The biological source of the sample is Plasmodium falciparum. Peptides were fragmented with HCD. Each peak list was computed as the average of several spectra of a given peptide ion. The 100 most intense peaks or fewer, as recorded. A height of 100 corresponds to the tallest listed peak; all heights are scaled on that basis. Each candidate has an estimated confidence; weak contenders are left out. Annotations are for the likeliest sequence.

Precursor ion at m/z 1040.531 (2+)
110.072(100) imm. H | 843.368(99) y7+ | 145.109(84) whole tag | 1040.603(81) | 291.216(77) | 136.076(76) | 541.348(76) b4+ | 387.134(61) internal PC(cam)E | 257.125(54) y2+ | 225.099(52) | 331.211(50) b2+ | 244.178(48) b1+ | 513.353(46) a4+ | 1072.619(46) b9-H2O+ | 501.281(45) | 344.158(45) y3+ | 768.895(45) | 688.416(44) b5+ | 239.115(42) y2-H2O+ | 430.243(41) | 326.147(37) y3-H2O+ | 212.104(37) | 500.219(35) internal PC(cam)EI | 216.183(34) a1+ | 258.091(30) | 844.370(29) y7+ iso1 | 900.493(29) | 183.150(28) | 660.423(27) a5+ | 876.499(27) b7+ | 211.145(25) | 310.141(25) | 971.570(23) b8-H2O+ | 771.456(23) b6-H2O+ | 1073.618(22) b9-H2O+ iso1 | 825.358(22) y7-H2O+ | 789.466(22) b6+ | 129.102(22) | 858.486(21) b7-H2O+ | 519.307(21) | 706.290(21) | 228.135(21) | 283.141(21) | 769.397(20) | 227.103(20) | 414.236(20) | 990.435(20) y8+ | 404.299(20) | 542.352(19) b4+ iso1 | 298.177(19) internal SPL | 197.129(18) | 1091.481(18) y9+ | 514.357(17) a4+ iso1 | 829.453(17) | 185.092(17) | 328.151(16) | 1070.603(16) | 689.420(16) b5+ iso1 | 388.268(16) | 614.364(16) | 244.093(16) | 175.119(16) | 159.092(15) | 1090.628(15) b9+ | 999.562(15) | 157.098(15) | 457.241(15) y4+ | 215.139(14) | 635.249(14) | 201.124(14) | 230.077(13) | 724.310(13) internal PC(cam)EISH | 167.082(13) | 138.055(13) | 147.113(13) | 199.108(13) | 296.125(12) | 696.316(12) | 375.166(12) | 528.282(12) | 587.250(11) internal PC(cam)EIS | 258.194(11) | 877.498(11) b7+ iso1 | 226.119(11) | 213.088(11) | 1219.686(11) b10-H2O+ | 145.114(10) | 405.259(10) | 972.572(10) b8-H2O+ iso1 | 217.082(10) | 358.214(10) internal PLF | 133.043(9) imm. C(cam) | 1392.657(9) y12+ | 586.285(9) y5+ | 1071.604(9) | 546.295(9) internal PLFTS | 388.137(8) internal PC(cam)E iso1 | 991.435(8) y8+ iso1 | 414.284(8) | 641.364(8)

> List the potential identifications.
(itraq4)-VSPLFTSLTFPC(cam)EISHT
Estimated confidence: 0.99
Other contenders: nothing close

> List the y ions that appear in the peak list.
y2, y3, y4, y5, y7, y8, y9 and y12.